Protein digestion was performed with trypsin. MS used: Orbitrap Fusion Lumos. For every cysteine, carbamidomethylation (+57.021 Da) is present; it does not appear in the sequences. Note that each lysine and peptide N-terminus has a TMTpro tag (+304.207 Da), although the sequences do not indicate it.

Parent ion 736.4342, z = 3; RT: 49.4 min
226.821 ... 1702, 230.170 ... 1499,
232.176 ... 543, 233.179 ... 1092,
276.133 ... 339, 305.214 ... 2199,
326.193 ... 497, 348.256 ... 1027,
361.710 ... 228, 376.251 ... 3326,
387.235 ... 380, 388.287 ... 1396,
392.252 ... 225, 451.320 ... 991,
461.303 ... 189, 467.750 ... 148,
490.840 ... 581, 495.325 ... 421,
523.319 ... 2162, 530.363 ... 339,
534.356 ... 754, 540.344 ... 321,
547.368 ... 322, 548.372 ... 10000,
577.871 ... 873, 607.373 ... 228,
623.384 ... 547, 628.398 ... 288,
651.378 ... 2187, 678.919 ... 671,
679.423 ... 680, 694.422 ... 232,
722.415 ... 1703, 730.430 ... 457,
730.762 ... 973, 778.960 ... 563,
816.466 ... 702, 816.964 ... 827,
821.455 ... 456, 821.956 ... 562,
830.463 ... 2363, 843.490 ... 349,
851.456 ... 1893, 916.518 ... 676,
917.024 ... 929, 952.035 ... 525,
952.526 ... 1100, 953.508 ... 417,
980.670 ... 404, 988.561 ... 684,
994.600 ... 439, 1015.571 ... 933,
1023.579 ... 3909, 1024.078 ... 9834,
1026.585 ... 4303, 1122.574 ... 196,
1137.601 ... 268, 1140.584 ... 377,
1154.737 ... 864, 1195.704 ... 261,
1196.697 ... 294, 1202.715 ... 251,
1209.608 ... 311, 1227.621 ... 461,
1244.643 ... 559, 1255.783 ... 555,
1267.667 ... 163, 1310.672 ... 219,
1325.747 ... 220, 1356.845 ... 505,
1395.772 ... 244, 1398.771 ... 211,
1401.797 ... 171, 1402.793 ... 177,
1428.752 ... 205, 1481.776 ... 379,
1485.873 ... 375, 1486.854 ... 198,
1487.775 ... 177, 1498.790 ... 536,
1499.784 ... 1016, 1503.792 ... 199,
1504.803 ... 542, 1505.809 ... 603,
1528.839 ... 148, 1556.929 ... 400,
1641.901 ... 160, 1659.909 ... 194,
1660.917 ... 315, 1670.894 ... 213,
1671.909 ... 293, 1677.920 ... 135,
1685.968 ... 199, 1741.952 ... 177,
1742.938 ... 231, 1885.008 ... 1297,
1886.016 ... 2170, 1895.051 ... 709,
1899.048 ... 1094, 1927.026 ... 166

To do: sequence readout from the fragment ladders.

The uncharged mass of the precursor at m/z 736.4342 (3+) is 2206.281 Da.

For the y series, read from the C-terminus and start from water plus a proton (19.018):
y1 451.320: +432.302 = K(+304.21)
y2 548.372: +97.052 = P
y3 980.670: +432.298 = K(+304.21)
y5 1154.737: +174.067 = maybe S + S
y6 1255.783: +101.046 = T
y7 1356.845: +101.062 = T
y8 1485.873: +129.028 = E
Difference between MH+ and the last y ion: 721.42 = a gap (residues unknown)

b series, reading in from the N-terminus, initial value a proton (1.007):
b1 376.251: +375.244 = A with the terminal +304.21
b2 523.319: +147.068 = F
b3 651.378: +128.059 = Q
b4 722.415: +71.037 = A
b5 851.456: +129.041 = E
b 1140.584: +289.128 = a gap (residues unknown)
b 1227.621: +87.037 = S
b 1659.909: +432.288 = K(+304.21)
Gap between the last b ion and the whole peptide (MH+, less water): 529.37 = tentatively K(+304.21) + P, order unknown

Between the cleavages of b 1140.584 and y 1154.737, by the precursor mass: 87.03 = S

We match the spectrum to AFQAETTSSKPK, calculated mass 2206.278 Da.

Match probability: 99%
Assigned peaks: {"276.133": "int. FQ", "305.214": "intact tag", "348.256": "a1", "376.251": "b1", "451.320": "y1", "490.840": "y3^2", "495.325": "a2", "523.319": "b2", "530.363": "y2-18", "534.356": "y4^2", "548.372": "y2", "577.871": "y5^2", "607.373": "int. SSK", "623.384": "a3", "628.398": "y6^2", "651.378": "b3", "678.919": "y7^2", "679.423": "y7^2 13C", "694.422": "a4", "722.415": "b4", "730.430": "precursor-18^3", "730.762": "precursor-17^3", "778.960": "y9^2", "821.455": "b10-18^2", "821.956": "b10-17^2", "830.463": "b10^2", "851.456": "b5", "916.518": "y11^2", "917.024": "y11^2 13C", "980.670": "y3", "1122.574": "b8-18", "1140.584": "b8", "1154.737": "y5", "1209.608": "b9-18", "1227.621": "b9", "1255.783": "y6", "1356.845": "y7", "1485.873": "y8", "1641.901": "b10-18", "1659.909": "b10", "1660.917": "b10 13C"}